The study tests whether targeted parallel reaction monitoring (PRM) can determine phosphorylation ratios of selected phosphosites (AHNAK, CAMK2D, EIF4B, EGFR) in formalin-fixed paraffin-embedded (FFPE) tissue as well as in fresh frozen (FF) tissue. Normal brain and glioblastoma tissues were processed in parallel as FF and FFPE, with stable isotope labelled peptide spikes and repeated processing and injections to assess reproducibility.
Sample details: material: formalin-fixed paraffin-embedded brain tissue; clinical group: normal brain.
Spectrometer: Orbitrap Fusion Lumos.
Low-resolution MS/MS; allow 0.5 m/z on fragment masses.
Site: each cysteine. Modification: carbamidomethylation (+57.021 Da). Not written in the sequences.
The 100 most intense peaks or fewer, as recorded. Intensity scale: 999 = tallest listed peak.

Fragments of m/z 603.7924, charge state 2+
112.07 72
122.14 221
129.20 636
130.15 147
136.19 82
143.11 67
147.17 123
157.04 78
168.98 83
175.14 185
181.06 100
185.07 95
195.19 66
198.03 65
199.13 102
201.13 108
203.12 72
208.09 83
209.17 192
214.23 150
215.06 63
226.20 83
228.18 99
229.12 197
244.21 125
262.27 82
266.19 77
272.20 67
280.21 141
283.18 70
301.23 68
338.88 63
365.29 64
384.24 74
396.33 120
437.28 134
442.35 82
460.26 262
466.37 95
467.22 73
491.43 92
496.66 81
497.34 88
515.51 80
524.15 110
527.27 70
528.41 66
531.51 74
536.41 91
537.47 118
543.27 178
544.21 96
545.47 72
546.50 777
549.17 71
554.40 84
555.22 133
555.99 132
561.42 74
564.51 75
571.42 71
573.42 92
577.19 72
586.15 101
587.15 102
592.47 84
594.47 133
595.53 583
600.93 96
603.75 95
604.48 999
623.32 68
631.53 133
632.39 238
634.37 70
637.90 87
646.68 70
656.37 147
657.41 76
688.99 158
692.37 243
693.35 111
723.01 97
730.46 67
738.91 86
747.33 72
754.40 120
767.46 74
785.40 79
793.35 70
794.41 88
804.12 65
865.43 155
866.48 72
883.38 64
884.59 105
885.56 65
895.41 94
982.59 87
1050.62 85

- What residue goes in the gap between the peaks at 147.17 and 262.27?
  The residue mass of aspartate (D) is 115.03, which matches the gap of 115.10.

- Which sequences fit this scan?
  QPIGVT[+79.9663]ATPDK [probable, 85%]; alternatively QPIGVTAT[+79.9663]PDK [unlikely, 10%]
Same sequence; the site is what is uncertain.

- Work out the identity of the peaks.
  y1-H2O = 129.20 | y4 = 460.26 | b2-NH3 = 209.17 | y1 = 147.17 | b4 = 396.33 | b2 = 226.20 | b2-H2O = 208.09 | y2 = 262.27 | b7 = 747.33 | a2 = 198.03

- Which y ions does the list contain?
  y1, y2 and y4.

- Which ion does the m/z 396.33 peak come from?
  m/z 396.33 = b4; the first 4 residues (QPIG), charge 1+.